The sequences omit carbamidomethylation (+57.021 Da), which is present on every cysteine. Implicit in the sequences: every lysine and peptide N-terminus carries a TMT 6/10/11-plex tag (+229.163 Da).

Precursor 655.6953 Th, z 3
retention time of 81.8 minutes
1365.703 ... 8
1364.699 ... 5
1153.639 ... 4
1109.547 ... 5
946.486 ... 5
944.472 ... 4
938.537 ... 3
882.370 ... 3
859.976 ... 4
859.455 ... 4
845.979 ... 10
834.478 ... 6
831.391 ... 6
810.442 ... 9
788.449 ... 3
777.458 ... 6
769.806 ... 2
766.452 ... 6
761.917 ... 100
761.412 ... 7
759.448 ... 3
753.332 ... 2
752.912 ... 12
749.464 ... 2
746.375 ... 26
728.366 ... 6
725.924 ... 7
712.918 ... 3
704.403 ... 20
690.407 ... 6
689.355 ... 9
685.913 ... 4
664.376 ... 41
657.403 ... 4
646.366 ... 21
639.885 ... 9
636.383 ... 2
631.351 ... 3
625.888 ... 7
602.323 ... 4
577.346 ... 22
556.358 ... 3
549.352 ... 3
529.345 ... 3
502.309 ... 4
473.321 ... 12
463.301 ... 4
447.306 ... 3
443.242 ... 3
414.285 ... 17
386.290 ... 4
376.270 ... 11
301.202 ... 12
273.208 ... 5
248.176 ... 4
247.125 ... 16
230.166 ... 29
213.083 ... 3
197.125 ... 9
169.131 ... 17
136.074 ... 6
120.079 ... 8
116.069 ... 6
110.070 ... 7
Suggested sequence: ALYSLGSKEDPVLD
How sure: 0.99
Formula: C83[13C]8H147N17[15N]2O28 | Monoisotopic mass: 1964.0872 Da | Mass error: -11.8 ppm | Matched intensity: 67% | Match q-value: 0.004 | From protein: ADP-ribosylhydrolase ARH1 (Adprh, P54923) | Position in protein: 348-361 | Organism: Mus musculus | Peptide ends: one end was not made by the enzyme | Order not shown by the fragments: S7-K8, L13-D14
Fragment assignments: immonium Y (136.074), internal PV-CO (169.131), internal PV (197.125), internal DP (213.083), whole tag (230.166), y2 (247.125), a1 (273.208), b1 (301.202), a2 (386.290), b2 (414.285), y4 (443.242), internal GSK (502.309), a3 (549.352), b3 (577.346), internal KED (602.323), internal GSKE (631.351), a4 (636.383), b8^2+ (639.885), b4-H2O (646.366), b4 (664.376), internal SKED (689.355), b9^2+ (704.403), a5 (749.464), b10-H2O^2+ (752.912), b5-H2O (759.448), b10^2+ (761.917), b5 (777.458), b11^2+ (810.442), b6 (834.478), b12^2+ (859.976)

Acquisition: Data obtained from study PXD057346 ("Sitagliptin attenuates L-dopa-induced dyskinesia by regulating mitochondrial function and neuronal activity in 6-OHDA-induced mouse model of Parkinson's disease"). Biological source: Mus musculus. Recorded for this sample: run type: fraction series; material: striatum; mixed conditions: vehicle + L-dopa and sitagliptin + L-dopa; fraction: fraction 01. The protease here was trypsin. Mass spectrometer Orbitrap Exploris 240, fragmentation HCD.